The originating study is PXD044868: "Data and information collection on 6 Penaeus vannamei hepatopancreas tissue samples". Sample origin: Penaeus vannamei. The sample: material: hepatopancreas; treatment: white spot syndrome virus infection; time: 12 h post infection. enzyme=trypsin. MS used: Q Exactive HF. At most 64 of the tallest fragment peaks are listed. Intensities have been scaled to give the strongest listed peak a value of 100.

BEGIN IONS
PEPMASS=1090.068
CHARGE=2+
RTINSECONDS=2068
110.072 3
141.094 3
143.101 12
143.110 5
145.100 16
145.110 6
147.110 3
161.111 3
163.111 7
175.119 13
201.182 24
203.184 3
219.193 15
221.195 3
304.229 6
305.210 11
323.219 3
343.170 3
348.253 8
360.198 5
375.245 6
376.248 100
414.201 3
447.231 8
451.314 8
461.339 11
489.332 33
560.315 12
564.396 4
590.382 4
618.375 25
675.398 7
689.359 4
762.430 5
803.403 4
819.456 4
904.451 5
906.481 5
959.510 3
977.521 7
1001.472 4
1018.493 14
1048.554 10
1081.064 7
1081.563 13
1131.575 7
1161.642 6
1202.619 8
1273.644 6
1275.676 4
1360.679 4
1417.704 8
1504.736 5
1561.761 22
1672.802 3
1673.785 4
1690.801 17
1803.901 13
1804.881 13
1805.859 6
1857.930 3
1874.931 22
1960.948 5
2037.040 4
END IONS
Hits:
1) (+304.21)-AIEGSGSAAINTNELSGGAR (firm)
Theoretical neutral mass: 2178.1183 Da
Source protein: dynamin GTPase (C7M84_007101, A0A3R7MEP2)
Protein positions: 223-242
Species: Penaeus vannamei
Measured neutral mass: 2178.121 Da
Peak identities:
- 175.119: y1+
- 343.170: y4-NH3+
- 348.253: a1+
- 360.198: y4+
- 376.248: b1+
- 447.231: y5+
- 461.339: a2+
- 489.332: b2+
- 560.315: y6+
- 590.382: a3+
- 618.375: b3+
- 675.398: b4+
- 689.359: y7+
- 762.430: b5+
- 803.403: y8+
- 819.456: b6+
- 904.451: y9+
- 906.481: b7+
- 959.510: b8-H2O+
- 977.521: b8+
- 1001.472: y10-NH3+
- 1018.493: y10+
- 1048.554: b9+
- 1081.064: precursor-H2O++
- 1081.563: precursor-NH3++
- 1131.575: y11+
- 1161.642: b10+
- 1202.619: y12+
- 1273.644: y13+
- 1275.676: b11+
- 1360.679: y14+
- 1417.704: y15+
- 1504.736: y16+
- 1561.761: y17+
- 1672.802: y18-H2O+
- 1673.785: y18-NH3+
- 1690.801: y18+
- 1803.901: y19+